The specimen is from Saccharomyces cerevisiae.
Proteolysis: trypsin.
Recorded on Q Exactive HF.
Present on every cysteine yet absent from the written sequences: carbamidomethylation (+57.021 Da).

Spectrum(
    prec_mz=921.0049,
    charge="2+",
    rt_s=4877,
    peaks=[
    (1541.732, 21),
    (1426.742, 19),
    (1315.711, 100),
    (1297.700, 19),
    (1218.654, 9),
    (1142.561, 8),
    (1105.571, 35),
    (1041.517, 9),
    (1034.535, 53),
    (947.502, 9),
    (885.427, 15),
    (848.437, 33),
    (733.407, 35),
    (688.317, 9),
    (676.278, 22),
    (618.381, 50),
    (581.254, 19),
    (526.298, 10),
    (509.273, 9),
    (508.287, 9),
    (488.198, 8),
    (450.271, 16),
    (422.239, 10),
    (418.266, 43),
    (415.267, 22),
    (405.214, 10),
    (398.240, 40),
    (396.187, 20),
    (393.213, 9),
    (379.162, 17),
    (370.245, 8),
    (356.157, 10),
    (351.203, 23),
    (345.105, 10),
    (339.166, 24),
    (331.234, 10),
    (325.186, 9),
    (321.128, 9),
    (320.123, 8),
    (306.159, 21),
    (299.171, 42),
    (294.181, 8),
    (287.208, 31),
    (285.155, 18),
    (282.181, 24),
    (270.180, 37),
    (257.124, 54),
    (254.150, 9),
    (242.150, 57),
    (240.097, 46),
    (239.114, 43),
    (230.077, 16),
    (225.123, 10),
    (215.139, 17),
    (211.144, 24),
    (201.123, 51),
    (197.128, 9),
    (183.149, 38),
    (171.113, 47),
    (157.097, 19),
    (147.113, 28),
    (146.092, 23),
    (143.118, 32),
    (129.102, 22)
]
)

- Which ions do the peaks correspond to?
  129.10 a2 | 147.11 y1 | 157.10 b2 | 270.18 b3 | 282.18 internal PIA | 299.17 internal GLQ | 331.23 y3 | 370.25 a4 | 398.24 b4 | 418.27 y4 | 508.29 b5-H2O | 509.27 b5-NH3 | 526.30 b5 | 618.38 y6 | 733.41 y7 | 848.44 y8 | 947.50 y9 | 1034.54 y10 | 1105.57 y11 | 1218.65 y12 | 1297.70 y13-H2O | 1315.71 y13 | 1426.74 y14-NH3

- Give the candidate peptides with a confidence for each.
  - VGLQQPIASVDDSLSAIK (99%)

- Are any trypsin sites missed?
  None.

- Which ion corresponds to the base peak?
  At m/z 1315.711: y13, corresponding to the last 13 residues (PIASVDDSLSAIK), charge 1+.

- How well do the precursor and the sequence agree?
  The m/z should be 921.0044 in theory, so the error is +0.6 ppm.